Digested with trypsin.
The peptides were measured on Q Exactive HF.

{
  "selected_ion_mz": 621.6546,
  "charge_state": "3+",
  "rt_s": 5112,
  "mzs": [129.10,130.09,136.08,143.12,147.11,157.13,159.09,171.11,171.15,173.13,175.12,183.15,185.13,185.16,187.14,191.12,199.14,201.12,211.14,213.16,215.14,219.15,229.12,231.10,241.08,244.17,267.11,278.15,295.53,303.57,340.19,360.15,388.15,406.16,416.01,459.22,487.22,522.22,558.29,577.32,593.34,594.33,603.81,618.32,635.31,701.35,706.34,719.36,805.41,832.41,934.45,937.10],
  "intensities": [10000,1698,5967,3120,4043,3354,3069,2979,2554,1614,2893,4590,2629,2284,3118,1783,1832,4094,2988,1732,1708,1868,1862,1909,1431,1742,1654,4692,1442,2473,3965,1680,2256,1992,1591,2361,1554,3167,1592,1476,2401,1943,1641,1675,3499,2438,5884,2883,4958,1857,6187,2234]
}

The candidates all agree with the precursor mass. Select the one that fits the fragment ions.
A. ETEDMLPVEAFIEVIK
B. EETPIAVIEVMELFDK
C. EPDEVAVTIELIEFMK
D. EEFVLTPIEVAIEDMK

D (EEFVLTPIEVAIEDMK). Matched b and y ion counts: 2 for A, 1 for B, 2 for C and 10 for D.

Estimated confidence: confident, 99%
Peak labels: 129.10 is y1-H2O+; 130.09 is y1-NH3+; 147.11 is y1+; 231.10 is a2+; 241.08 is b2-H2O+; 278.15 is y2+; 340.19 is internal PIE; 388.15 is b3-H2O+; 406.16 is b3+; 459.22 is y8-NH3++; 487.22 is b4-H2O+; 522.22 is y4+; 618.32 is b5+; 635.31 is y5+; 701.35 is b6-H2O+; 706.34 is y6+; 719.36 is b6+; 805.41 is y7+; 934.45 is y8+